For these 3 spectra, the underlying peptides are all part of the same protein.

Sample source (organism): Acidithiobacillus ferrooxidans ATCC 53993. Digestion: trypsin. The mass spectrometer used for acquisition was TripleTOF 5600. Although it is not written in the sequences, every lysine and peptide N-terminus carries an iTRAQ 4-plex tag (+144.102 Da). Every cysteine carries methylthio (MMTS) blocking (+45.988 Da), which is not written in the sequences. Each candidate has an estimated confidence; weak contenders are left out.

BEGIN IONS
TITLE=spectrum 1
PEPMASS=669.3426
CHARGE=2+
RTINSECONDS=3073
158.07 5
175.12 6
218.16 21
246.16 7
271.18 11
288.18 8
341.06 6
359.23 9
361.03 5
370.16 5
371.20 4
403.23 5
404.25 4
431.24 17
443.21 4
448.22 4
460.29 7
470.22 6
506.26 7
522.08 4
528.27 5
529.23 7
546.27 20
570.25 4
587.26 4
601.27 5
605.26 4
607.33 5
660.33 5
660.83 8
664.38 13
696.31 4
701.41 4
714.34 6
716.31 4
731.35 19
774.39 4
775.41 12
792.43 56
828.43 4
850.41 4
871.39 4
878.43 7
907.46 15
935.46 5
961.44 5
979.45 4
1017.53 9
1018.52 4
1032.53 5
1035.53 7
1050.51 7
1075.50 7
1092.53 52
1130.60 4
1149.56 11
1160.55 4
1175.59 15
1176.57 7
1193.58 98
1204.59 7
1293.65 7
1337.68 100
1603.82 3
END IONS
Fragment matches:
175.12  y1
218.16  a1
246.16  b1
271.18  y2-NH3
359.23  y3
431.24  b3
460.29  y4
529.23  b4-NH3
546.27  b4
660.83  precursor-NH3++
664.38  y6
731.35  b6
775.41  y7-NH3
792.43  y7
878.43  b7
907.46  y8
961.44  b8-H2O
979.45  b8
1017.53  y9-H2O
1018.52  y9-NH3
1035.53  y9
1050.51  b9
1075.50  y10-NH3
1092.53  y10
Interpretation: TGQDQGFTALR
Posterior probability: 0.99

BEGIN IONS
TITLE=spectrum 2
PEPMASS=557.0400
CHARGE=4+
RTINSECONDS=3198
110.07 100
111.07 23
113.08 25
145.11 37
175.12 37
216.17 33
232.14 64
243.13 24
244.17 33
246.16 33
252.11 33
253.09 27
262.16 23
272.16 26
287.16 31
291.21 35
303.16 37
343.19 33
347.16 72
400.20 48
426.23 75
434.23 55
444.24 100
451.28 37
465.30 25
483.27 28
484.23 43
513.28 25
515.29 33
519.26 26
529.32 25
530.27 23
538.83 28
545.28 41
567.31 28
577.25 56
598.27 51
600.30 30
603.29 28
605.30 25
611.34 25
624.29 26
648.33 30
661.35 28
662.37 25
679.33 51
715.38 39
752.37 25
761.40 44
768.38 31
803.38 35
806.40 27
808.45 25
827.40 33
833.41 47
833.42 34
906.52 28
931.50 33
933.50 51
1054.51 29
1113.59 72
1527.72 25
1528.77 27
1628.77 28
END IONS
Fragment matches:
110.07  H immonium
111.07  H immonium isotope
145.11  tag ion
175.12  y1
232.14  y2
246.16  b1
347.16  y3
484.23  y4
513.28  internal RQEV
598.27  y5
768.38  y7
806.40  y14-NH3++
931.50  b15-NH3++
1527.72  y13
1628.77  y14
Interpretation: THTITAQFRQEVANHDGR
Posterior probability: 0.99

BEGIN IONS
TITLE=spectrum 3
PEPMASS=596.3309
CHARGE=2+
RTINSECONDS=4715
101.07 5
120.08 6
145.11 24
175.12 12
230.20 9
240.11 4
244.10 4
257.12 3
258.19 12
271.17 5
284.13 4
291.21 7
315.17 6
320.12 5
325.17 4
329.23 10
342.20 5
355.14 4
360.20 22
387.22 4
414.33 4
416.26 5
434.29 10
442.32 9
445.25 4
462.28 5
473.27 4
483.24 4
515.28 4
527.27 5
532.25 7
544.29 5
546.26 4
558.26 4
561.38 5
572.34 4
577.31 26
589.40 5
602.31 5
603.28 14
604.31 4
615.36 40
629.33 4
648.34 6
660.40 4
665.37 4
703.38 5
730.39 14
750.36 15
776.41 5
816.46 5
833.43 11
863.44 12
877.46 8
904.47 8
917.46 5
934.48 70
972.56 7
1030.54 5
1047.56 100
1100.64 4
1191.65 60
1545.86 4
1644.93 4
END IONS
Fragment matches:
120.08  F immonium
145.11  tag ion
175.12  y1
230.20  a1
257.12  internal AQG
258.19  b1
271.17  y2-NH3
416.26  y4
434.29  a3
462.28  b3
577.31  b4
615.36  y6
730.39  y7
776.41  b6
833.43  b7
877.46  y8
904.47  b8
917.46  y9-NH3
934.48  y9
Interpretation: LGFDAQGALR
Posterior probability: 0.99

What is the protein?
Outer-membrane lipoprotein carrier protein (lolA, B7J4C6).

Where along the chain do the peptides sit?
THTITAQFRQEVANHDGR (57-74), TGQDQGFTALR (167-177), LGFDAQGALR (178-187).

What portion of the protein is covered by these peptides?
That is 39 of 230 residues, so 17%.